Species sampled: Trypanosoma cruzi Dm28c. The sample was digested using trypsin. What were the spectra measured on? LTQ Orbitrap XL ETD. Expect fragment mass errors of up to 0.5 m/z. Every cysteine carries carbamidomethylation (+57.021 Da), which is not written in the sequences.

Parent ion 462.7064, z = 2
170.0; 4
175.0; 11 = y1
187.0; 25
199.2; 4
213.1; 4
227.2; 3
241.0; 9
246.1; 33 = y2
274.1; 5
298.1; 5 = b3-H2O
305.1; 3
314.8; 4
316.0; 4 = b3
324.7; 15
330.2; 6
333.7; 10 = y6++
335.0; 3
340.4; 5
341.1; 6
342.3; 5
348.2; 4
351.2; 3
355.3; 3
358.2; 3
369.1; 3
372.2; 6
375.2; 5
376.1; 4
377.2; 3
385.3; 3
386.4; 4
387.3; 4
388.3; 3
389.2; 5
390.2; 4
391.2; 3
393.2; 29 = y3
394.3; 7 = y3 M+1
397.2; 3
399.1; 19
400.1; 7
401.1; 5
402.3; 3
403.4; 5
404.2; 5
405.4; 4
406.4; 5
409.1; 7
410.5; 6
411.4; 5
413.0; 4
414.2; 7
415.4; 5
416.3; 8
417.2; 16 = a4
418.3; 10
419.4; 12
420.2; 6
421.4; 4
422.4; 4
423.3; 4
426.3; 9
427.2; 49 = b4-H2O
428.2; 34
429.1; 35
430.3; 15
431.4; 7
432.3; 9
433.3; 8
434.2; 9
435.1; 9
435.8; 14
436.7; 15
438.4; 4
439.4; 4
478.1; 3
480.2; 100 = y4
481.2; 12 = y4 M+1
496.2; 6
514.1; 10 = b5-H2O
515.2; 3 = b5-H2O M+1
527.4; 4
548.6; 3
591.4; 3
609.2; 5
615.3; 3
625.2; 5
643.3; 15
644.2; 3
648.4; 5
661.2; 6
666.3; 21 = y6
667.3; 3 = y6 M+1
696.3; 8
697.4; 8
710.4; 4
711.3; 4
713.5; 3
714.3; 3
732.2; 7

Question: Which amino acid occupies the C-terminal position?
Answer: That is arginine (R).

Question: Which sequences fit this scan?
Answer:
  EEGESFAR (confidence 0.98)

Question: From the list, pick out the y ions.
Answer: y1, y2, y3, y4 and y6.

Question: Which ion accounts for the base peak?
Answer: The peak at m/z 480.2 is y4: the last 4 residues (SFAR), charge 1+.